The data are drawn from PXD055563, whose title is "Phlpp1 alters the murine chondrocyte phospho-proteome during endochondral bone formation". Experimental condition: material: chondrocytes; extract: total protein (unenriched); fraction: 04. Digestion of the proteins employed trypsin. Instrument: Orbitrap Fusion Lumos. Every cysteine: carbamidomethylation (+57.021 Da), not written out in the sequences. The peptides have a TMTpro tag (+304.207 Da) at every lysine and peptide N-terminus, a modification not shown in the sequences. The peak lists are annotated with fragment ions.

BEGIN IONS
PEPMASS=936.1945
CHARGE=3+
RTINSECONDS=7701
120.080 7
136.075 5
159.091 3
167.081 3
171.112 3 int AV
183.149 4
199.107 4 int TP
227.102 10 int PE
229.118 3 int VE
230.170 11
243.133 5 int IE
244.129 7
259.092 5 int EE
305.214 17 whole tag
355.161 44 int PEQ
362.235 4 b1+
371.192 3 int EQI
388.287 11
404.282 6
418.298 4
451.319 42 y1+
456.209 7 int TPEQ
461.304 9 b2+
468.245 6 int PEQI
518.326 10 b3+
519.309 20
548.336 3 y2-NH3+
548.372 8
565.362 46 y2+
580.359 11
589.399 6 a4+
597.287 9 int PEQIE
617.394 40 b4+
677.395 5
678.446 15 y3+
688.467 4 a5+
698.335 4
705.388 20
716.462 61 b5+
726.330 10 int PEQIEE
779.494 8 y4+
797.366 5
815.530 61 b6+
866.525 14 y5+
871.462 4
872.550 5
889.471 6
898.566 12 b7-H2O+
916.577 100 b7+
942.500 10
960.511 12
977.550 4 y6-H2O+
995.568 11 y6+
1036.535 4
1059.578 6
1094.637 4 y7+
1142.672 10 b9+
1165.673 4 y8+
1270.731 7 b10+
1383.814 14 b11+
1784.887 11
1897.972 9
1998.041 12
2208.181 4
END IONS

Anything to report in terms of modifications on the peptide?
No modifications to list.

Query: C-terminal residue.
Lysine [K].

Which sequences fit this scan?
GVGVVVTPEQIEEAVESTINK
P(correct): 99%

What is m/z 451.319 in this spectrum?
What appears at m/z 451.319 is y1+, namely the last residue (K), charge 1+.

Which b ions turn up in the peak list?
b1, b2, b3, b4, b5, b6, b7, b9, b10 and b11.

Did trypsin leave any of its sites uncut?
Count: 0.

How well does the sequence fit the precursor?
Expected m/z 936.1946; deviation -0.1 ppm.